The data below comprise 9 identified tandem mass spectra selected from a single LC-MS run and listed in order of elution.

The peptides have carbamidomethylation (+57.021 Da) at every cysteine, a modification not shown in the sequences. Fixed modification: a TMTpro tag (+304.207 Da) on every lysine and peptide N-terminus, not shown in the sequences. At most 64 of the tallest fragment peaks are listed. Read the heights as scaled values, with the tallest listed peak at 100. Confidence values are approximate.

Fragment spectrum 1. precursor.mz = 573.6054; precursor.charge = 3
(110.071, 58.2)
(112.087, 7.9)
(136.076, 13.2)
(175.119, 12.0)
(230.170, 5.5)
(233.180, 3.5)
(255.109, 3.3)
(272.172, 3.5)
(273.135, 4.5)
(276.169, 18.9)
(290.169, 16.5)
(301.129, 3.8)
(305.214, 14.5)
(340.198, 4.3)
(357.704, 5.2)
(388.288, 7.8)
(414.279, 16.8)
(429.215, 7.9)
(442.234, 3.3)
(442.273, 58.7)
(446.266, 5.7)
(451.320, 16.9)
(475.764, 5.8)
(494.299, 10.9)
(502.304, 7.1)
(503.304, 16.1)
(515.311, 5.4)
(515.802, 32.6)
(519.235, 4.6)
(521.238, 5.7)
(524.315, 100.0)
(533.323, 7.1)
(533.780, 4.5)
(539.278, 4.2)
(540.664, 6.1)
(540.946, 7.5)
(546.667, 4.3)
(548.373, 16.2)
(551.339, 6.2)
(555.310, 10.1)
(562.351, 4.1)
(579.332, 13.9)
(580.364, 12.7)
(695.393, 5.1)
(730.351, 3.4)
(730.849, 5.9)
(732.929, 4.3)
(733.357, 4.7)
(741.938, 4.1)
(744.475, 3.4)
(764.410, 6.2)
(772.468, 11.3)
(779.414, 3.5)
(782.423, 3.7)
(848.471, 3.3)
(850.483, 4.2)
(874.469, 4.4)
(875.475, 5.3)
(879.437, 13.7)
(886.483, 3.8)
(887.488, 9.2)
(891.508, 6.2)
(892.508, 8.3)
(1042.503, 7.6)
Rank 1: HHYDS[Phospho]DEK, secure, 99%
Formula: C59[13C]14H110N15[15N]4O26P; Species: Homo sapiens
Assignments: 110.071: immonium H; 136.076: immonium Y; 290.169: b2++; 305.214: tag ion; 414.279: a1; 429.215: b4++; 442.273: b1; 451.320: y1; 521.238: b6-H3PO4++; 540.946: precursor-H3PO4+++; 551.339: a2; 562.351: y2-H2O; 579.332: b2; 580.364: y2; 695.393: y3; 764.410: y4-H3PO4; 879.437: y5-H3PO4; 1042.503: y6-H3PO4

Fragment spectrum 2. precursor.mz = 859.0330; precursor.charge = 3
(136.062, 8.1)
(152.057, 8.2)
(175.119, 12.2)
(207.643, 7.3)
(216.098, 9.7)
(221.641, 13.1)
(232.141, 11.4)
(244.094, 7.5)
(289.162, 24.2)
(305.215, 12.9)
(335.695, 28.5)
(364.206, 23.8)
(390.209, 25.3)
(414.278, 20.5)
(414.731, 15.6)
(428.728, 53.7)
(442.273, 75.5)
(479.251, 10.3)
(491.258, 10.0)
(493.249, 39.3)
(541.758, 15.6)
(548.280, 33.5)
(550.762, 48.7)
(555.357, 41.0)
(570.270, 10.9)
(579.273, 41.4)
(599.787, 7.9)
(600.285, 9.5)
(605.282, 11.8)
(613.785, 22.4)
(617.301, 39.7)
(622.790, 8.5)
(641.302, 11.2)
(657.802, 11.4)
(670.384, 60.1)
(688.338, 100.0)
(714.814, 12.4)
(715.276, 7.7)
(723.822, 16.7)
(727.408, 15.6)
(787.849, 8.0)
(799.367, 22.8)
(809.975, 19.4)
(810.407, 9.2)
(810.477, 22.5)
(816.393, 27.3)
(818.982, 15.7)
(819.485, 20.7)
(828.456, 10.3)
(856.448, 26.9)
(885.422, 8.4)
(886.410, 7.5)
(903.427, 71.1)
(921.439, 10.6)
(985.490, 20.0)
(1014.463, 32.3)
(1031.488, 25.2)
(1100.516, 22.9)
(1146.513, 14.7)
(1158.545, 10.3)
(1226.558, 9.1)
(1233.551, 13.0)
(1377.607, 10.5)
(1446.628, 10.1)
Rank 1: HLDGEEDGSSDQSQAS[Phospho]GTTGGR, secure, 98%
Formula: C91[13C]7H157N30[15N]2O47P; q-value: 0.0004; Species: Homo sapiens
Assignments: 175.119: y1; 216.098: int. QS; 221.641: b1++; 232.141: y2; 244.094: int. DQ; 289.162: y3; 305.215: tag ion; 335.695: b3++; 364.206: b4++; 390.209: y4; 414.278: a1; 428.728: b5++; 442.273: b1; 491.258: y5; 493.249: b6++; 541.758: b7-H2O++; 548.280: y6; 550.762: b7++; 555.357: b2; 570.270: b8-H2O++; 579.273: b8++; 613.785: b9-H2O++; 617.301: y7-H3PO4; 622.790: b9++; 670.384: b3; 688.338: y8-H3PO4; 714.814: b11-H2O++; 715.276: y7; 723.822: b11++; 727.408: b4; 787.849: b12++; 816.393: y9-H3PO4; 828.456: a5; 856.448: b5; 903.427: y10-H3PO4; 985.490: b6; 1031.488: y11-H3PO4; 1100.516: b7; 1146.513: y12-H3PO4; 1226.558: b9-H2O; 1233.551: y13-H3PO4; 1377.607: y15-H3PO4; 1446.628: b11

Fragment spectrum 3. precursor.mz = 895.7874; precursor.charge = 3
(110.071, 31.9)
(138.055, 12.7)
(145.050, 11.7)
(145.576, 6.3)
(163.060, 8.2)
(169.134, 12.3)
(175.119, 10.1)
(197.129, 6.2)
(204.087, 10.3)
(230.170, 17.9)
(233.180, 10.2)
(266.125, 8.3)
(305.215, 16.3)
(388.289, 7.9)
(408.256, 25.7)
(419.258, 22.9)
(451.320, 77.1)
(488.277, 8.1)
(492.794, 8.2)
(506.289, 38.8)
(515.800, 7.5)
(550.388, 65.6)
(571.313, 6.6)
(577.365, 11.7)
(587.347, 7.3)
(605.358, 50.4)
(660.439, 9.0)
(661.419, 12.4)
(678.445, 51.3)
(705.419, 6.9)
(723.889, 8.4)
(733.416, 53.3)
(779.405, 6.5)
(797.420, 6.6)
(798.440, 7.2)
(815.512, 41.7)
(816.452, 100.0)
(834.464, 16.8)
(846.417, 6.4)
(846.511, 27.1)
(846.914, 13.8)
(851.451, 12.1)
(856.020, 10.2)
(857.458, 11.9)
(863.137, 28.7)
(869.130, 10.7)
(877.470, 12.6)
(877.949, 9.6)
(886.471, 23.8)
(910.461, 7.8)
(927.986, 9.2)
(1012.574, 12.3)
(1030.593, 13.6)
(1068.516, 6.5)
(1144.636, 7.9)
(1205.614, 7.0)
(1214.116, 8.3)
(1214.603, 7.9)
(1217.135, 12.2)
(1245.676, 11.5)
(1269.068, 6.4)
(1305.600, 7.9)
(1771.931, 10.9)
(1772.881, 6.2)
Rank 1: NSVQT[Phospho]PVENSTNSQHQVK, secure, 98%
Formula: C97[13C]14H184N29[15N]4O41P; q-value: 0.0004; Species: Homo sapiens
Assignments: 110.071: immonium H; 169.134: int. PV-CO; 197.129: int. PV; 266.125: int. QH; 305.215: tag ion; 408.256: y4++; 419.258: b1; 451.320: y1; 488.277: b2-H2O; 506.289: b2; 515.800: y6++; 550.388: y2; 577.365: a3; 587.347: b3-H2O; 605.358: b3; 660.439: y3-H2O; 661.419: y3-NH3; 678.445: y3; 705.419: a4; 723.889: y10++; 733.416: b4; 779.405: y11-H2O++; 815.512: y4; 816.452: b5-H3PO4; 863.137: precursor-H3PO4+++; 877.470: y13-H2O++; 877.949: y13-NH3++; 886.471: y13++; 927.986: y14-H3PO4++; 1012.574: b7-H3PO4; 1030.593: y6; 1144.636: y7; 1245.676: y8; 1771.931: y13; 1772.881: b14-H3PO4

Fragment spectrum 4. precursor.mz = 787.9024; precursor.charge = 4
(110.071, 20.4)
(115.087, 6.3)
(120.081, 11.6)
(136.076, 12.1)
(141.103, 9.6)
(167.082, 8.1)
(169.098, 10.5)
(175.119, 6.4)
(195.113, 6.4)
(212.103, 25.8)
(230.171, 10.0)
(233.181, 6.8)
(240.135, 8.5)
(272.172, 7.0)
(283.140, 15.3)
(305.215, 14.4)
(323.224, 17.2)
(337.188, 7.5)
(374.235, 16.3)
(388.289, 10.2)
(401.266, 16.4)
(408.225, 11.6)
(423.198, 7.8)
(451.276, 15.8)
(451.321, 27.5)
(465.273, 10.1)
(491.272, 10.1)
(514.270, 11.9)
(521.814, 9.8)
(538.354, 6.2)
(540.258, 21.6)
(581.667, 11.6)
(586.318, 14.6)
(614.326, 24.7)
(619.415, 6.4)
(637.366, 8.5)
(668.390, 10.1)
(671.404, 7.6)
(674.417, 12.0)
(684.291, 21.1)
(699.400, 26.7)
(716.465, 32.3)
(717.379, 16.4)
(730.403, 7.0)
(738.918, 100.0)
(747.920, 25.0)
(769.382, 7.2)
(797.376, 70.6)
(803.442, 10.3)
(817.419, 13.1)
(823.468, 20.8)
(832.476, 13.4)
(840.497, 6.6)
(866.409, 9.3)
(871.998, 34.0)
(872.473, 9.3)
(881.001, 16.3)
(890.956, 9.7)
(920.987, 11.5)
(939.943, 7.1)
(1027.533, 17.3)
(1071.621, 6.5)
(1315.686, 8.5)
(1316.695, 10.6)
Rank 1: S[Phospho]PDLPNAASAPPAAAPEAPRS[Phospho]PPAK, probable, 90%
Formula: C120[13C]14H218N32[15N]4O46P2; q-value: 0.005; Species: Homo sapiens
Assignments: 240.135: int. PAA; 283.140: int. PNA; 305.215: tag ion; 337.188: int. APPA; 408.225: int. PPAAA; 451.321: y1; 586.318: b3-H3PO4; 614.326: y15+++; 619.415: y3; 668.390: y10-H3PO4++; 684.291: b3; 699.400: b4-H3PO4; 716.465: y4; 717.379: y10++; 769.382: a4; 797.376: b4; 823.468: y14-H3PO4++; 871.998: y15-H3PO4++; 920.987: y15++

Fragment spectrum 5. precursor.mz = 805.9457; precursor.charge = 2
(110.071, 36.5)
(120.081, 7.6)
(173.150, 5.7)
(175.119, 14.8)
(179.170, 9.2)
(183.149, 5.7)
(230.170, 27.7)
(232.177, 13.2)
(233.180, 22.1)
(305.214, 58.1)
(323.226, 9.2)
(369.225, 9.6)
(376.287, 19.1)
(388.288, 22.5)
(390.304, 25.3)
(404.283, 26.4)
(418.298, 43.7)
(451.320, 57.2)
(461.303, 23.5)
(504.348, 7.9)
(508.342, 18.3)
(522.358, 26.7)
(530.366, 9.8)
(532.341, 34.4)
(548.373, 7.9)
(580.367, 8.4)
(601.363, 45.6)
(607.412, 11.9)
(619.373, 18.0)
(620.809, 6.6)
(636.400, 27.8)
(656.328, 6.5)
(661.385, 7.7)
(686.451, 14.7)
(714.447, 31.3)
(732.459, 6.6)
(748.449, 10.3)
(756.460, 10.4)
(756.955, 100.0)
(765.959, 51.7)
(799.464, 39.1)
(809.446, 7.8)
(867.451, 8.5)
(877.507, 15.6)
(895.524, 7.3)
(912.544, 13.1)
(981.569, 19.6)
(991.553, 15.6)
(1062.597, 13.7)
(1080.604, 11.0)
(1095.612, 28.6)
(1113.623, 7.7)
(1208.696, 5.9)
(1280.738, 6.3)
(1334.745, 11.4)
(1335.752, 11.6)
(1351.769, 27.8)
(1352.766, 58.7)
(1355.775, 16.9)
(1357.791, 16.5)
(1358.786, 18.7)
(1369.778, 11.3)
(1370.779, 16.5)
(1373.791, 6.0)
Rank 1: INS[Phospho]IYNAK, secure, 99%
Formula: C57[13C]14H118N13[15N]4O22P; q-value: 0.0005; Species: Homo sapiens
Assignments: 305.214: tag ion; 390.304: a1; 418.298: b1; 451.320: y1; 504.348: a2; 522.358: y2; 532.341: b2; 601.363: b3-H3PO4; 619.373: y3-NH3; 636.400: y3; 714.447: b4-H3PO4; 756.955: precursor-H3PO4++; 799.464: y4; 877.507: b5-H3PO4; 895.524: y5-NH3; 912.544: y5; 981.569: y6-H3PO4; 991.553: b6-H3PO4; 1062.597: b7-H3PO4; 1095.612: y7-H3PO4

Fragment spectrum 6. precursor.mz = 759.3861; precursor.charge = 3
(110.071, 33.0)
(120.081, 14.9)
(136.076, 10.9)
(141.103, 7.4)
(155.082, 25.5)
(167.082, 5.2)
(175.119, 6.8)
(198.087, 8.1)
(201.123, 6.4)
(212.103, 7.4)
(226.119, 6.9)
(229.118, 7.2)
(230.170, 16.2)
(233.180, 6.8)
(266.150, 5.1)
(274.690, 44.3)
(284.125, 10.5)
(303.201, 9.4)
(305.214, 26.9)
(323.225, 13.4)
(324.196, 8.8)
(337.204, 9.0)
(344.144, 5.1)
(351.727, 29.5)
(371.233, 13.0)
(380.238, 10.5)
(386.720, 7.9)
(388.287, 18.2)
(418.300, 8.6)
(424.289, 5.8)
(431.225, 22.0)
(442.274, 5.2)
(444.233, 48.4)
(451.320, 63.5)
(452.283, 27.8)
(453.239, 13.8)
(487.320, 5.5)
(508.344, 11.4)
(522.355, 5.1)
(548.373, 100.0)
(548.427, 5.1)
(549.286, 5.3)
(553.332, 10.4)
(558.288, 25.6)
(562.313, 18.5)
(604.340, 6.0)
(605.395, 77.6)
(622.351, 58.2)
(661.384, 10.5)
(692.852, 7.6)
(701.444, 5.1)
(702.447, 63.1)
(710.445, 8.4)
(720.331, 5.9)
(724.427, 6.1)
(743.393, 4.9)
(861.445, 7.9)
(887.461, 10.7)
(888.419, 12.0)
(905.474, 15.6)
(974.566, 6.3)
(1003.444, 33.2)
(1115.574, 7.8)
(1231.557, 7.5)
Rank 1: FTS[Phospho]PADLDASGAGPGPK, secure, 98%
Formula: C85[13C]14H157N20[15N]4O34P; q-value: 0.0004; Species: Homo sapiens
Assignments: 120.081: immonium F; 155.082: int. GP; 201.123: int. DL-CO; 212.103: int. GPG; 226.119: int. AGP; 229.118: int. DL; 274.690: y2++; 284.125: int. PAD; 303.201: y3++; 305.214: tag ion; 344.144: int. DLD; 351.727: y4++; 380.238: y5++; 424.289: a1; 451.320: y1; 452.283: b1; 548.373: y2; 553.332: b2; 605.395: y3; 622.351: b3-H3PO4; 702.447: y4; 720.331: b3; 888.419: b5; 905.474: b6-H3PO4; 974.566: y8; 1003.444: b6; 1231.557: b8

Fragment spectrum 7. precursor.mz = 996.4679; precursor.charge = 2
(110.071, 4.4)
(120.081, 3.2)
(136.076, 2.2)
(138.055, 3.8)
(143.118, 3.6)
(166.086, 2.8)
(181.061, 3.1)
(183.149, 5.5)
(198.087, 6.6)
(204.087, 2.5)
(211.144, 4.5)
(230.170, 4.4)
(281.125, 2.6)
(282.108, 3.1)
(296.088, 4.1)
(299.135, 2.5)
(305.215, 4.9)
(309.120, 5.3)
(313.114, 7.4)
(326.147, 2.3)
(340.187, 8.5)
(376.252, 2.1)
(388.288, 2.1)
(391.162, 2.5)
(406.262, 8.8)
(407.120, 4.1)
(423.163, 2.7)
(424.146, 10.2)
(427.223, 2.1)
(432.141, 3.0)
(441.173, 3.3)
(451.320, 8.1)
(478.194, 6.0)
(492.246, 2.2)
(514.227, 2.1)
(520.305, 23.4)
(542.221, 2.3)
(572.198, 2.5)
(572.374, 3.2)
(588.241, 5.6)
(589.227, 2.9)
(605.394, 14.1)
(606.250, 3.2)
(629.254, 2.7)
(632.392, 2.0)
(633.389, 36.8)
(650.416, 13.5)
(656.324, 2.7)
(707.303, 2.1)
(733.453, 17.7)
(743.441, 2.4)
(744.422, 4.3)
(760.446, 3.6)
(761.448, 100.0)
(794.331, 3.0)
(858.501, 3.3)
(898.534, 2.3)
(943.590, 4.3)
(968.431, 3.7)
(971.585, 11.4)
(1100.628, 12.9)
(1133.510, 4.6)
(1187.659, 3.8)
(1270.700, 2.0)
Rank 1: TNLQPLESTQS[Phospho]QDF, probable, 85% or TNLQPLEST[Phospho]QSQDF, outside chance, 15%
Too few site-determining ions to place the modification firmly.
Formula: C76[13C]7H132N19[15N]2O33P; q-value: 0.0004; Species: Homo sapiens
Assignments for the first candidate: 120.081: immonium F; 166.086: y1; 183.149: int. PL-CO; 211.144: int. PL; 305.215: tag ion; 340.187: int. PLE; 391.162: y3-H2O; 406.262: b1; 478.194: y4-H3PO4; 520.305: b2; 605.394: a3; 606.250: y5-H3PO4; 633.389: b3; 656.324: int. PLESTQ; 707.303: y6-H3PO4; 733.453: a4; 743.441: b4-H2O; 744.422: b4-NH3; 761.448: b4; 794.331: y7-H3PO4; 858.501: b5; 943.590: a6; 971.585: b6; 1100.628: b7; 1133.510: y10-H3PO4; 1187.659: b8; 1270.700: b9-H2O

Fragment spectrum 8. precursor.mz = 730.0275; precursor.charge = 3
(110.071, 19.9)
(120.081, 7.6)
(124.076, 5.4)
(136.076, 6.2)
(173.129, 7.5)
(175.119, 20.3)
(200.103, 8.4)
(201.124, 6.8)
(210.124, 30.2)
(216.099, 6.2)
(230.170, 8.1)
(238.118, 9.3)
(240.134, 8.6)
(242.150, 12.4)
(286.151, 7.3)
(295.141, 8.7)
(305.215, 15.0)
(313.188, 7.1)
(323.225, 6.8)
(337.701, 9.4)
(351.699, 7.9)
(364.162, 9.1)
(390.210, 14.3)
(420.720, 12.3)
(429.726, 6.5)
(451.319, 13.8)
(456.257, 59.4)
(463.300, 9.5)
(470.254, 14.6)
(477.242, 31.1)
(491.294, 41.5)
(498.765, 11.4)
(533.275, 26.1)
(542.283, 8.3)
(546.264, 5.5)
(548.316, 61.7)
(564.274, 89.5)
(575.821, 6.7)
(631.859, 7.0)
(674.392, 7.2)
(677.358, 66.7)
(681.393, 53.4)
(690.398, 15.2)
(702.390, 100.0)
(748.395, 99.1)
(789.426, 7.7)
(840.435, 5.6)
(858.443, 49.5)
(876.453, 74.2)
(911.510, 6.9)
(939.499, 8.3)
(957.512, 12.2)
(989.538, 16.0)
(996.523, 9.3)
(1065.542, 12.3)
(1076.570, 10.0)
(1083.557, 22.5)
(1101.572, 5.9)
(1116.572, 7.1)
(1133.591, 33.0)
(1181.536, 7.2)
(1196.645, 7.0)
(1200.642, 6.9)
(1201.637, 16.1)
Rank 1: WGPGSS[Phospho]VGSLQALSSSQR, probable, 85% or WGPGS[Phospho]SVGSLQALSSSQR, outside chance, 10%
Too few site-determining ions to place the modification firmly.
Formula: C84[13C]7H148N25[15N]2O33P; Species: Homo sapiens
Assignments for the first candidate: 173.129: int. SL-CO; 175.119: y1; 200.103: int. QA; 201.124: int. SL; 216.099: int. SQ; 242.150: int. LQ; 286.151: y2-NH3; 305.215: tag ion; 313.188: int. LQA; 390.210: y3; 429.726: y8-H2O++; 463.300: a1; 477.242: y4; 491.294: b1; 546.264: y5-H2O; 548.316: b2; 564.274: y5; 674.392: a4; 677.358: y6; 702.390: b4; 748.395: y7; 789.426: b5; 858.443: b6-H3PO4; 876.453: y8; 957.512: b7-H3PO4; 989.538: y9; 1076.570: y10; 1101.572: b9-H3PO4; 1116.572: y11-NH3; 1133.591: y11; 1181.536: b9-H2O

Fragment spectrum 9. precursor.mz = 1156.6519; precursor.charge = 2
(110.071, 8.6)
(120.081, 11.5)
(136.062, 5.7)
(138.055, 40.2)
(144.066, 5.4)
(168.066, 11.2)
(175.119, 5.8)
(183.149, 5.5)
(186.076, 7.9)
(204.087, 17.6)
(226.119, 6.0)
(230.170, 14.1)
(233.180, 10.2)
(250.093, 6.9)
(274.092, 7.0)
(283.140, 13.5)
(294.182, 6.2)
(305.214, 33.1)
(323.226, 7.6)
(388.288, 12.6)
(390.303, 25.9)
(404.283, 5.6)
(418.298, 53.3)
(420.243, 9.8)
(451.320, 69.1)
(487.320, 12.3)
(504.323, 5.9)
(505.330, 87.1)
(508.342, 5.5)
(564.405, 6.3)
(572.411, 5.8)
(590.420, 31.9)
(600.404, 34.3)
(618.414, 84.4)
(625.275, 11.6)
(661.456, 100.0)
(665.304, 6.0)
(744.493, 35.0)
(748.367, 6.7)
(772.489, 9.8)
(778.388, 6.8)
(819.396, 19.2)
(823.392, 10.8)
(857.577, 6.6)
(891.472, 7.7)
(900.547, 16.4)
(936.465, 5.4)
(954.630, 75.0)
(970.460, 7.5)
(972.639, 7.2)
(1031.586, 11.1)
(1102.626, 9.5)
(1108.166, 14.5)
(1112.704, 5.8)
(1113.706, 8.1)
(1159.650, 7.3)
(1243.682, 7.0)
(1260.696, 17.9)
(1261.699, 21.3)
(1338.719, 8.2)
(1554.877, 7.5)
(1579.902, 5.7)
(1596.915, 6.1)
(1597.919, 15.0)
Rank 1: ISLPGQMAGTPIT[Phospho]PLK, secure, 99%
Formula: C89[13C]14H177N20[15N]4O30PS; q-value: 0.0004; Species: Homo sapiens
Assignments: 283.140: int. PGQ; 305.214: tag ion; 390.303: a1; 418.298: b1; 451.320: y1; 487.320: b2-H2O; 505.330: b2; 564.405: y2; 590.420: a3; 600.404: b3-H2O; 618.414: b3; 661.456: y3; 744.493: y4-H3PO4; 772.489: b5; 857.577: y5-H3PO4; 900.547: b6; 954.630: y6-H3PO4; 1031.586: b7; 1102.626: b8; 1112.704: y8-H3PO4; 1159.650: b9; 1260.696: b10; 1261.699: b10 isotope; 1596.915: y13-H3PO4

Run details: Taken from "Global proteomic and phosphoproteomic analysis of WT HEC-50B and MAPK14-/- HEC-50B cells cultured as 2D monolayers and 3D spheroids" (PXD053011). The sample material stems from Homo sapiens. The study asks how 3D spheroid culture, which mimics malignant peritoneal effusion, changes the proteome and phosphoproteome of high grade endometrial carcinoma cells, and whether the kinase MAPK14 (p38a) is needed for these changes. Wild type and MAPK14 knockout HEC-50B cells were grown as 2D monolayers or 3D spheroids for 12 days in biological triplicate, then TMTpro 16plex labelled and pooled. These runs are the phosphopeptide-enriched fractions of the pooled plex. Sample conditions: strain: HEC-50B; material: cells; time: 12 days culture; extract: phosphopeptides (Fe-NTA enrichment); mixed conditions: wild type and MAPK14 knockout, 2D monolayer and 3D spheroid; fraction: 2. The peptides come from proteins digested with trypsin. Spectra from Orbitrap Exploris 480, fragmentation method HCD.